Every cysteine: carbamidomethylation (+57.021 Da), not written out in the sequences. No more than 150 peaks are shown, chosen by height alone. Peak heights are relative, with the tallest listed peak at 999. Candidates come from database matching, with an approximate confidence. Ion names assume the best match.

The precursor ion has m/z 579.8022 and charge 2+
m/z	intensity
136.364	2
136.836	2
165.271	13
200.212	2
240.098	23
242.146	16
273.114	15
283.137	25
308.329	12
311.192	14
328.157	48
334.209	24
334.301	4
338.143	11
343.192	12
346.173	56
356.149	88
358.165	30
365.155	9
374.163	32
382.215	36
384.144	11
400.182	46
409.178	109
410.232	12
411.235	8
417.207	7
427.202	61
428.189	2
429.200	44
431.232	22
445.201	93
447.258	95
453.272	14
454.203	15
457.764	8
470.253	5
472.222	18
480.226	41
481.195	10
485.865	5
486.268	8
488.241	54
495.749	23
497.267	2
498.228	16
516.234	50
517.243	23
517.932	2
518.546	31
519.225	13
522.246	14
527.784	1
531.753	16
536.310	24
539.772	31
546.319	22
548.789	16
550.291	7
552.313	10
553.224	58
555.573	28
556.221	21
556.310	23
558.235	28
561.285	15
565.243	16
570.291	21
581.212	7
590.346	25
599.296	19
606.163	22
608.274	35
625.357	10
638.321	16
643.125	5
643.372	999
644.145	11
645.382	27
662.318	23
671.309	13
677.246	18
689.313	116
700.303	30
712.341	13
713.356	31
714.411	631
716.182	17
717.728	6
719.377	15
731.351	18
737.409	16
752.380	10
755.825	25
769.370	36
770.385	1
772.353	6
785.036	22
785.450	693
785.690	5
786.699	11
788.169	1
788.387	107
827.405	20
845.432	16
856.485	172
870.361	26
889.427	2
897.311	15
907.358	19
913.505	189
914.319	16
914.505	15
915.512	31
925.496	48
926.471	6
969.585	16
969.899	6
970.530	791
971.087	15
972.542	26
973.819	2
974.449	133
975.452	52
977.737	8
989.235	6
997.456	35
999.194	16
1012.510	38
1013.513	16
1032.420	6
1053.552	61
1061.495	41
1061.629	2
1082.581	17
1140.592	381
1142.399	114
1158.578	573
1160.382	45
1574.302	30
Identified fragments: 346.173 (a5), 356.149 (b5-H2O), 374.163 (b5), 417.207 (a6), 427.202 (b6-H2O), 445.201 (b6), 447.258 (y5), 488.241 (a7), 497.267 (internal PVGGVS), 498.228 (b7-H2O), 516.234 (b7), 527.784 (y13-NH3^2+), 546.319 (y6), 625.357 (y7-H2O), 643.372 (y7), 714.411 (y8), 769.370 (b10), 785.450 (y9), 856.485 (y10), 913.505 (y11), 914.505 (y11 13C), 970.530 (y12), 1012.510 (b13), 1013.513 (b13 13C), 1053.552 (y13-H2O)
Sequences that fit:
* STGGAAAPVGGVSK (secure, 99%)
Theoretical neutral mass: 1157.6041 Da
Mass error: -12.2 ppm
Intensity explained: 55%
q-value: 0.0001
Protein match: RRM domain-containing protein (PDIGIT_LOCUS7315, A0A9W4UH81)
Position in protein: 39-52
Protein's organism: Periconia digitata
Precursor neutral mass: 1157.590 Da
Order taken from the database: S1-T2, G11-S13

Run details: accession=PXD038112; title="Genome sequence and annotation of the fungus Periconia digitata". Source organism: Periconia digitata. Sample conditions: strain: Y3 (CNCM I-4278); material: mycelium. The proteins had been digested by trypsin. These spectra were measured on timsTOF Pro.